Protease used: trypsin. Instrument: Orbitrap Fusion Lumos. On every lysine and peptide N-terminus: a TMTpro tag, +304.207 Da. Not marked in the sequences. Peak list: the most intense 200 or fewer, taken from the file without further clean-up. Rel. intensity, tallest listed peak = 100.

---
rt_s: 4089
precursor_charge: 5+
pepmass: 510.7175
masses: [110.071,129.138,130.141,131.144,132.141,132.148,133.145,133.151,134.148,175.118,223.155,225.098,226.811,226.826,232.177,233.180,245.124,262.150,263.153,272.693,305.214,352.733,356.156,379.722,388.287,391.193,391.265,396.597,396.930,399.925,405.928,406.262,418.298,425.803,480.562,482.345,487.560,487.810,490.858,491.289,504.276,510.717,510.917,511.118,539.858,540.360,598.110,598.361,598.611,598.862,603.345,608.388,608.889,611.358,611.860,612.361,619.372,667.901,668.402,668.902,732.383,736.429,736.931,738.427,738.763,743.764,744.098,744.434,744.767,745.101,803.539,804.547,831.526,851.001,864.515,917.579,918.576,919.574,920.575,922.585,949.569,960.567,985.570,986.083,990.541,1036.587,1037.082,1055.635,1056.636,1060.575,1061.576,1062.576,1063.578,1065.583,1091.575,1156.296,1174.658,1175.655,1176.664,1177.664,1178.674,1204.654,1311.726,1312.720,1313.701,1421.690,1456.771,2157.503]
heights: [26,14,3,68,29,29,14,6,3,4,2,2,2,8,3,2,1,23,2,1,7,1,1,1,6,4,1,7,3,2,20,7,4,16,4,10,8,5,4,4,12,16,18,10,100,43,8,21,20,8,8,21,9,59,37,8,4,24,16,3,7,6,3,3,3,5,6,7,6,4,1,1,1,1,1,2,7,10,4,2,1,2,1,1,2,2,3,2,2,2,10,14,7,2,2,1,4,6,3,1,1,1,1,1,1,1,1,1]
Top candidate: LKLDHLGKEVLESR, 99%
Modifications: only the fixed ones
Error: -0.4 ppm
Explained intensity: 73%
Bond coverage: 12 of 13
Observed mass: 2548.551 Da
Peaks accounted for:
ion	m/z
imm. H	110.071
reporter	129.138
reporter	130.141
reporter	131.144
reporter	132.141
reporter	132.148
reporter	133.145
reporter	133.151
reporter	134.148
y(1)	175.118
y(2)-17	245.124
y(2)	262.150
y(2) 13C	263.153
whole tag	305.214
y(3)	391.193
b(5)^3	405.928
b(5)^3 13C	406.262
b(1)	418.298
b(2)^2	425.803
b(3)^2	482.345
y(10)^3	491.289
y(4)	504.276
p^5	510.717
p^5 13C	510.917
p^5 13C2	511.118
b(4)^2	539.858
b(4)^2 13C	540.360
y(5)	603.345
b(5)^2	608.388
b(5)^2 13C	608.889
y(8)^2	611.358
y(8)^2 13C	611.860
y(8)^2 13C2	612.361
int GKE	619.372
y(9)^2	667.901
y(9)^2 13C	668.402
y(9)^2 13C2	668.902
y(6)	732.383
y(10)^2	736.429
y(10)^2 13C	736.931